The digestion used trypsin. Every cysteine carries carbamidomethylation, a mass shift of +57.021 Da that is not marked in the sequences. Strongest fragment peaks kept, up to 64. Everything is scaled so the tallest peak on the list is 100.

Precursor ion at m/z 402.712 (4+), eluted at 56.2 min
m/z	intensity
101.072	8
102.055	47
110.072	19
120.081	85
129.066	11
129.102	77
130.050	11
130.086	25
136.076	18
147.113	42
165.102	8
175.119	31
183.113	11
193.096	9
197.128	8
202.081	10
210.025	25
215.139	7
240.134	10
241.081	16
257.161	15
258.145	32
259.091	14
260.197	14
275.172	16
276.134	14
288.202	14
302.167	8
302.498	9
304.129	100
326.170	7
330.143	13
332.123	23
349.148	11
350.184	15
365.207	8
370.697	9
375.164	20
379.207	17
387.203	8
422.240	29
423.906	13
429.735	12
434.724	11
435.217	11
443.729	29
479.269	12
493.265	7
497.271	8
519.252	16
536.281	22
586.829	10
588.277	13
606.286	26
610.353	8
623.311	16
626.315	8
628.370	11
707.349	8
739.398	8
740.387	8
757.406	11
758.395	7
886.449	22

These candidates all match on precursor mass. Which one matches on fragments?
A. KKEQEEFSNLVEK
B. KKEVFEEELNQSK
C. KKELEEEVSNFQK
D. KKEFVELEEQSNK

C = KKELEEEVSNFQK. Counting the matched b and y ions gives 2 for A, 2 for B, 12 for C and 2 for D.

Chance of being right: 99%
Marked peaks:
101.072,Q immonium
102.055,E immonium
120.081,F immonium
129.102,b2²⁺
130.086,y1-NH3
147.113,y1
202.081,internal SN
241.081,internal EE-H2O
257.161,y2-H2O
258.145,y2-NH3
259.091,internal EE
275.172,y2
276.134,internal FQ
349.148,internal SNF
370.697,b6-NH3²⁺
379.207,b6²⁺
422.240,y3
434.724,b7-H2O²⁺
435.217,b7-NH3²⁺
443.729,b7²⁺
493.265,b8²⁺
519.252,y4-NH3
536.281,y4
606.286,y5-NH3
610.353,b5-H2O
623.311,y5
628.370,b5
739.398,b6-H2O
740.387,b6-NH3
757.406,b6
886.449,b7